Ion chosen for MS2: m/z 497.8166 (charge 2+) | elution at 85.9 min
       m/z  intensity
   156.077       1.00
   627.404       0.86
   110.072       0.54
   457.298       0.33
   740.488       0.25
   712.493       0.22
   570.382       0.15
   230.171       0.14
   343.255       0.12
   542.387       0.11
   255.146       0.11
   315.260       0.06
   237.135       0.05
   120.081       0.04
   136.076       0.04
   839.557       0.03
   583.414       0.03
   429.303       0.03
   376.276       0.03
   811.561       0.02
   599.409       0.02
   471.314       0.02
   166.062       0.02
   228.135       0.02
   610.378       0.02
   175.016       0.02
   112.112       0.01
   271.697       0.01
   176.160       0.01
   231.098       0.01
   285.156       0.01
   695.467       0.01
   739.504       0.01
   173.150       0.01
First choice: [TMT6plex]-LNIGIVH (firm, 99%)
Mods: a TMT 6/10/11-plex tag on the N-terminus; Formula: C43[13C]4H80N11[15N]O11; Theoretical neutral mass: 993.6174 Da; Matched intensity: 94%; Bond coverage: 6 of 6; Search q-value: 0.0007; Protein: ATP-dependent 6-phosphofructokinase subunit alpha (PFK1, P16861); Residues: 594-600; Measured neutral mass: 993.619 Da; Peptide ends: one end was not made by the enzyme
Peak labels: y1 at 156.077; b4 at 627.404; imm(H) at 110.072; b2 at 457.298; b5 at 740.488; a5 at 712.493; b3 at 570.382; whole tag at 230.171; b1 at 343.255; a3 at 542.387; y2 at 255.146; a1 at 315.260; y2-H2O at 237.135; b6 at 839.557; a2 at 429.303; a6 at 811.561; a4 at 599.409; int NI at 228.135; b4-NH3 at 610.378; int NIG at 285.156

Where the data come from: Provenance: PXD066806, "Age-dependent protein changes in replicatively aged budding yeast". Taxon: Saccharomyces cerevisiae. Digestion was done with trypsin. Which instrument? Q Exactive.